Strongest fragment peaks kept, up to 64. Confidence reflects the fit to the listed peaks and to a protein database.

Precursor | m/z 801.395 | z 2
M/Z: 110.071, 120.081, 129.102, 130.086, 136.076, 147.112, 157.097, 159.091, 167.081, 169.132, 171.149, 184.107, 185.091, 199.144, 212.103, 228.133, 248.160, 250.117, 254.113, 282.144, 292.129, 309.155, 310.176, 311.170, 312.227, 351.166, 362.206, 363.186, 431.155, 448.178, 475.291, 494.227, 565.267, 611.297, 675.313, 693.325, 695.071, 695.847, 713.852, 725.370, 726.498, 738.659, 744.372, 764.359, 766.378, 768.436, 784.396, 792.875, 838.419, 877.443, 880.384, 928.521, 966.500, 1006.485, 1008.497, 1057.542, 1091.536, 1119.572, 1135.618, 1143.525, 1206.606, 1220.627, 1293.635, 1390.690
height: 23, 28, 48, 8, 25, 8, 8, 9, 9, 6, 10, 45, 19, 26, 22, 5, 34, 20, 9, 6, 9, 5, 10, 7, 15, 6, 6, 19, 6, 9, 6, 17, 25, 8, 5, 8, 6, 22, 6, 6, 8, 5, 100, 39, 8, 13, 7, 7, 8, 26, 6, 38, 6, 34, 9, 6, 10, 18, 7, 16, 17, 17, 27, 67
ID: NPPSSLEIAQAMDTK (prob. 0.99)
Modified residues: none
Formula: C67H112N18O25S
Monoisotopic mass: 1600.7767 Da
Matched intensity: 63%
Neutral mass: 1600.775 Da
Ions assigned:
147.11: y1 +K
248.16: y2 +T
363.19: y3 +D
494.23: y4 +M
565.27: y5 +A
693.33: y6 +Q
764.36: y7 +A
877.44: y8 +I
1006.49: y9 +E
1119.57: y10 +L
1206.61: y11 +S
1293.64: y12 +S
1390.69: y13 +P
695.85: y13++
744.37: y14++ +P
212.10: b2 +NP
309.16: b3 +P
838.42: b8
129.10: y1-H2O
130.09: y1-NH3
675.31: y6-H2O
292.13: b3-NH3
1091.54: b11-NH3
184.11: a2
792.88: parent-NH3++
157.10: internal-PS-CO
167.08: internal-PS-H2O
185.09: internal-PS
282.14: internal-PPS

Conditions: Organism(s): Homo sapiens. Fragmentation used: HCD.